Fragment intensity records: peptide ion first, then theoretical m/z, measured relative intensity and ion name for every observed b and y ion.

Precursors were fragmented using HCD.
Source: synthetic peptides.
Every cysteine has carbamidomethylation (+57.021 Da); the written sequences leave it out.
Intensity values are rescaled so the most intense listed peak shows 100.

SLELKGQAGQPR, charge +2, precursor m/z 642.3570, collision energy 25
> (713.369,100) y7
> (330.166,33) b3
> (477.778,33) y9++
> (542.299,33) y10++
> (841.464,33) y8
> (443.250,17) b4

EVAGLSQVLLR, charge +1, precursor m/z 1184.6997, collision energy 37
> (175.119,100) y1
> (357.177,41) b4
> (470.261,29) b5
> (1055.657,25) y10
> (784.420,20) b8
> (685.352,17) b7
> (500.355,16) y4
> (557.293,15) b6
> (288.203,13) y2
> (401.287,13) y3
> (229.118,12) b2
> (300.155,10) b3
> (628.414,10) y5
> (715.446,7) y6
> (885.552,7) y8

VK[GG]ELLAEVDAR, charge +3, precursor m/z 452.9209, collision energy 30
> (246.156,100) y2
> (589.294,73) y5
> (660.331,72) y6
> (460.251,65) y4
> (361.183,60) y3
> (584.340,54) b4
> (697.424,36) b5
> (768.461,19) b6
> (175.119,14) y1
> (471.256,12) b3
> (897.504,9) b7
> (342.214,5) b2
> (230.629,4) y4++
> (773.415,4) y7
> (292.674,2) b4++
> (330.669,2) y6++

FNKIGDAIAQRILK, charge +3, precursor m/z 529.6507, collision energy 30
> (663.417,100) y12++
> (599.369,93) y11++
> (542.827,77) y10++
> (728.478,65) y6
> (147.113,42) y1
> (456.803,35) y8++
> (529.785,33) b10++
> (262.119,28) b2
> (720.438,28) y13++
> (746.383,23) b7
> (657.441,21) y5
> (503.298,19) b4
> (260.197,14) y2
> (364.742,12) y6++
> (607.836,12) b11++
> (421.285,9) y7++
> (1084.647,9) y10
> (373.695,7) b7++
> (390.214,7) b3
> (514.317,7) y9++
> (675.346,7) b6
> (841.562,7) y7
> (329.224,5) y5++
> (373.281,5) y3
> (912.599,5) y8
> (1197.731,5) y11
> (859.467,2) b8

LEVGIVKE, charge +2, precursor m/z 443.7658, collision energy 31
> (243.134,100) b2
> (276.155,70) y2
> (644.398,66) y6
> (545.329,43) y5
> (375.224,34) y3
> (773.440,20) y7
> (399.224,13) b4
> (148.060,8) y1
> (488.308,4) y4

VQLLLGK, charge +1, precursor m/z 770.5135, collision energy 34
> (341.218,100) b3
> (228.134,76) b2
> (317.218,34) y3
> (454.302,29) b4
> (430.302,21) y4
> (543.386,18) y5
> (204.134,17) y2
> (567.386,6) b5
> (147.113,5) y1
> (671.445,3) y6
> (624.408,1) b6

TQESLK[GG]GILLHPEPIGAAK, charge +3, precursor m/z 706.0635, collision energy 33
> (782.441,100) y8
> (230.114,46) b2
> (556.345,40) y6
> (779.459,31) y14++
> (919.500,26) y9
> (658.390,24) y13++
> (944.039,23) y17++
> (147.113,20) y1
> (879.517,20) y16++
> (460.253,18) y9++
> (1315.773,16) y13
> (1145.668,15) y11
> (346.208,13) y4
> (1032.584,12) y10
> (218.150,11) y2
> (836.001,11) y15++
> (359.156,10) b3
> (685.388,7) y7
> (573.338,6) y11++
> (446.188,5) b4
> (1084.600,5) b9

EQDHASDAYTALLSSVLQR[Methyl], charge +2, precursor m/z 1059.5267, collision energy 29
> (1537.822,100) y14
> (873.463,86) y16++
> (1101.663,85) y10
> (581.231,66) b5
> (703.410,66) y6
> (1264.726,64) y11
> (1335.763,62) y12
> (1000.615,51) y9
> (816.494,48) y7
> (854.328,48) b8
> (783.290,47) b7
> (1017.391,47) b9
> (510.194,44) b4
> (929.578,43) y8
> (930.976,41) y17++
> (1608.859,34) y15
> (1450.790,33) y13
> (189.135,31) y1
> (1189.476,26) b11
> (1415.644,22) b13
> (668.263,21) b6
> (616.378,20) y5
> (1302.560,20) b12
> (995.005,18) y18++
> (1118.438,16) b10
> (430.277,9) y3

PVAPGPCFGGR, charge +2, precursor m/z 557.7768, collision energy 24
> (847.388,100) y8
> (268.166,59) b3
> (424.198,59) y8++
> (459.716,56) y9++
> (918.425,37) y9
> (197.128,35) b2
> (750.335,7) y7
> (693.314,5) y6
> (1017.493,4) y10
> (375.671,3) y7++
> (422.240,1) b5